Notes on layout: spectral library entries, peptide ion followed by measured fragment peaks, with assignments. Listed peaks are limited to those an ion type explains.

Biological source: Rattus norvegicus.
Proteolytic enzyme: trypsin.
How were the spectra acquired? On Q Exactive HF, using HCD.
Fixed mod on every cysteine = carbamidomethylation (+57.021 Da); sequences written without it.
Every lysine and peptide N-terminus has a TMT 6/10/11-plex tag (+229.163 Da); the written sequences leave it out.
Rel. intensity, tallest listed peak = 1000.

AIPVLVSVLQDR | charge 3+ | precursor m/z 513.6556
[112.087,46] (R-NH3 immonium)
[158.093,37] (y1-NH3)
[159.113,125] (int. VS-CO)
[175.119,320] (y1)
[185.165,89] (int. VL-CO)
[187.108,116] (int. VS)
[213.159,38] (int. VL)
[230.170,110] (intact tag)
[242.151,36] (int. LQ)
[273.119,31] (y2-NH3)
[282.181,81] (int. LVS-H2O)
[290.147,38] (y2)
[300.195,41] (int. LVS)
[301.207,91] (b1)
[386.297,34] (a2)
[401.180,41] (y3-NH3)
[414.291,729] (b2)
[418.205,177] (y3)
[511.347,68] (b3)
[531.289,480] (y4)
[582.422,97] (a4)
[610.414,1000] (b4)
[630.357,217] (y5)
[695.504,44] (a5)
[717.390,843] (y6)
[723.499,584] (b5)
[816.459,255] (y7)
[891.582,73] (b7-H2O)
[929.544,81] (y8)
Estimated confidence: confident